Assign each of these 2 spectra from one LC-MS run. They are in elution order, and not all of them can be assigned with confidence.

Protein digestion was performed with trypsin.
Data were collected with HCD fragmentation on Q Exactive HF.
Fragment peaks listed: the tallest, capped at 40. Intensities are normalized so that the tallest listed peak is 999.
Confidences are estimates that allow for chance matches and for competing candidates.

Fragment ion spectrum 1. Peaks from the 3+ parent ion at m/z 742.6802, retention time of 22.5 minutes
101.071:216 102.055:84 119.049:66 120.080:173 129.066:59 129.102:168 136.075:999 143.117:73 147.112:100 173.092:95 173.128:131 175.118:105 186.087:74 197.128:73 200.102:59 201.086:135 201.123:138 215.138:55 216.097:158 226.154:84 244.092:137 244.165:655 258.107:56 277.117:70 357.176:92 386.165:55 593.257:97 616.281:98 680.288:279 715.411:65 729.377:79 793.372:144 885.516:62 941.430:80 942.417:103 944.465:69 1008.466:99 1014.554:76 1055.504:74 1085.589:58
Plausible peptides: {"AEGQQALDQ(+0.98)LYSQLSSM(+15.99)DPK": 0.35, "AEGQQALDQLYSQLSSM(+15.99)DPK with an M+1 precursor": 0.30, "AEGQQ(+0.98)ALDQLYSQLSSM(+15.99)DPK": 0.25}
Fragment matches for the leading candidate: y1 (147.112), y2 (244.165), y5 (593.257), y6 (680.288), y7 (793.372), y9 (1008.466), b2 (201.086), b3 (258.107), b4 (386.165), b9 (942.417), b10 (1055.504), y1-H2O (129.102), y2-H2O (226.154), y7-CH4SO (729.377), y9-CH4SO (944.465), a2 (173.092), internal-LS-CO (173.128), internal-GQ (186.087), internal-QA (200.102), internal-LS (201.123), internal-SQ (216.097), Q immonium (101.071), E immonium (102.055), Y immonium (136.075)

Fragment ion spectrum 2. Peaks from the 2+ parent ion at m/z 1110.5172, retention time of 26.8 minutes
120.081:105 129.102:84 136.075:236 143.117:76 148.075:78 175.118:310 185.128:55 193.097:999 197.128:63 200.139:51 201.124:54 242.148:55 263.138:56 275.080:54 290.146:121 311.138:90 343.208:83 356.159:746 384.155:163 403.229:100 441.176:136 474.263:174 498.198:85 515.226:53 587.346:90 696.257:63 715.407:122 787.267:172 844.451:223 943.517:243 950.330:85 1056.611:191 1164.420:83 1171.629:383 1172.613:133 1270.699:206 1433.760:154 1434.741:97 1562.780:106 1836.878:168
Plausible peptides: {"(+57.02)-YYGGC(+57.02)EYVDIVEQLAIDR": 0.70}
Fragment matches: y1 (175.118), y2 (290.146), y3 (403.229), y4 (474.263), y5 (587.346), y6 (715.407), y7 (844.451), y8 (943.517), y9 (1056.611), y10 (1171.629), y11 (1270.699), y12 (1433.760), y16 (1836.878), b2 (384.155), b3 (441.176), b4 (498.198), b6 (787.267), b7 (950.330), b9 (1164.420), a1 (193.097), a2 (356.159), internal-LA (185.128), internal-QL (242.148), internal-YV (263.138), internal-GGC(+57.02) (275.080), Y immonium (136.075)